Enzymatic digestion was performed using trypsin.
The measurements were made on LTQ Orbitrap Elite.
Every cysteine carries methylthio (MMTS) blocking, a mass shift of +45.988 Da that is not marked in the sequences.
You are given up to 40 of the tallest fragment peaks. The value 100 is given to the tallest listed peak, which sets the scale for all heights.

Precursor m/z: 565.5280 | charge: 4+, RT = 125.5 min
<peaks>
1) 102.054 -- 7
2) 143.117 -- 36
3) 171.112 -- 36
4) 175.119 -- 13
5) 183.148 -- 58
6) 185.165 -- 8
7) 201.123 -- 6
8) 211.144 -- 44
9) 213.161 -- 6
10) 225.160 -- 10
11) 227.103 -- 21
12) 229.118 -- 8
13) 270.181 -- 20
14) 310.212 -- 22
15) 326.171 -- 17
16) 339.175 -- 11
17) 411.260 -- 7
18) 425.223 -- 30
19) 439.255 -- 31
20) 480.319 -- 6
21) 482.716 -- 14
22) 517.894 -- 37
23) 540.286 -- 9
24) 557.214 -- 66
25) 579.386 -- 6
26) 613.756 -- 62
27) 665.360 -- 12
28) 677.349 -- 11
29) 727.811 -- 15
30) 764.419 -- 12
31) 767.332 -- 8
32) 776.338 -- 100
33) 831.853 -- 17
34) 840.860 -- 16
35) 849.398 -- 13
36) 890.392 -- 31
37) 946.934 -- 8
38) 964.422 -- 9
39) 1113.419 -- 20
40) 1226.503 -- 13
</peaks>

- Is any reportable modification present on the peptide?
  None.

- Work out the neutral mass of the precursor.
  2258.083 Da, which is the difference m/z − 1.00728 multiplied by 4.

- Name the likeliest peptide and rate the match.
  {"GLVPIVEPEVLCDGDHDLHR": "99%"}

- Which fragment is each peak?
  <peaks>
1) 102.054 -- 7 imm(E)
2) 143.117 -- 36 a2
3) 171.112 -- 36 b2
4) 175.119 -- 13 y1
5) 183.148 -- 58 int PI-CO
6) 185.165 -- 8 int LV-CO
7) 201.123 -- 6 int VE-CO
8) 211.144 -- 44 int PI
9) 213.161 -- 6 int LV
10) 225.160 -- 10 unknown
11) 227.103 -- 21 int EP
12) 229.118 -- 8 int VE
13) 270.181 -- 20 b3
14) 310.212 -- 22 int LVP
15) 326.171 -- 17 int VEP
16) 339.175 -- 11 y5^2+
17) 411.260 -- 7 unknown
18) 425.223 -- 30 unknown
19) 439.255 -- 31 int PIVE
20) 480.319 -- 6 b5
21) 482.716 -- 14 y8^2+
22) 517.894 -- 37 y13^3+
23) 540.286 -- 9 y4
24) 557.214 -- 66 y9^2+
25) 579.386 -- 6 b6
26) 613.756 -- 62 y10^2+
27) 665.360 -- 12 unknown
28) 677.349 -- 11 y5
29) 727.811 -- 15 y12^2+
30) 764.419 -- 12 unknown
31) 767.332 -- 8 y13-H2O^2+
32) 776.338 -- 100 y13^2+
33) 831.853 -- 17 y14-H2O^2+
34) 840.860 -- 16 y14^2+
35) 849.398 -- 13 y7
36) 890.392 -- 31 y15^2+
37) 946.934 -- 8 y16^2+
38) 964.422 -- 9 y8
39) 1113.419 -- 20 y9
40) 1226.503 -- 13 y10
</peaks>

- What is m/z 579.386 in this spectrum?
  The peak at m/z 579.386 is the ion b6, which here means the first 6 residues (GLVPIV), charge 1+.

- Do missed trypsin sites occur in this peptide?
  Zero.